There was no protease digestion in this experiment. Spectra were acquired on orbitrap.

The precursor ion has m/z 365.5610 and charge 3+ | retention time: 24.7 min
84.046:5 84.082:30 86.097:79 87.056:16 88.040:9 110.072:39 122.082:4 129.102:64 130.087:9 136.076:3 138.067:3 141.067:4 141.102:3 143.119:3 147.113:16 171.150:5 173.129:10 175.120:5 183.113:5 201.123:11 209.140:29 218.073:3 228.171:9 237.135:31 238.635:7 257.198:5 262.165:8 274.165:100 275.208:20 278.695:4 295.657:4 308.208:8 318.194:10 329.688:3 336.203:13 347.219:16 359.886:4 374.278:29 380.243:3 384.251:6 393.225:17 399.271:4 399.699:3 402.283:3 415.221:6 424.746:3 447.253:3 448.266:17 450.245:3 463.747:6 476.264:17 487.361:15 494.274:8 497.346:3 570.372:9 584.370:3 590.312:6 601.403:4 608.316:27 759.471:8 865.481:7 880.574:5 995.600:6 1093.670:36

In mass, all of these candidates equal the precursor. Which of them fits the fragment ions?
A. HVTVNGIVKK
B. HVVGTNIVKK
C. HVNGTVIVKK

HVVGTNIVKK, option B. Matches (b and y ions) = 6 for A, 12 for B and 6 for C.

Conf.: 99%
Fragment assignments: 147.113 y1, 275.208 y2, 374.278 y3, 487.361 y4, 601.403 y5, 759.471 y7, 380.243 y7^2, 237.135 b2, 336.203 b3, 393.225 b4, 494.274 b5, 608.316 b6, 129.102 y1-H2O, 130.087 y1-NH3, 257.198 y2-H2O, 318.194 b3-H2O, 476.264 b5-H2O, 238.635 b5-H2O^2, 295.657 b6-H2O^2, 209.140 a2, 308.208 a3, 359.886 p-NH3^3, 228.171 internal-VK, 84.082 imm(K-NH3), 86.097 imm(L/I), 87.056 imm(N), 110.072 imm(H)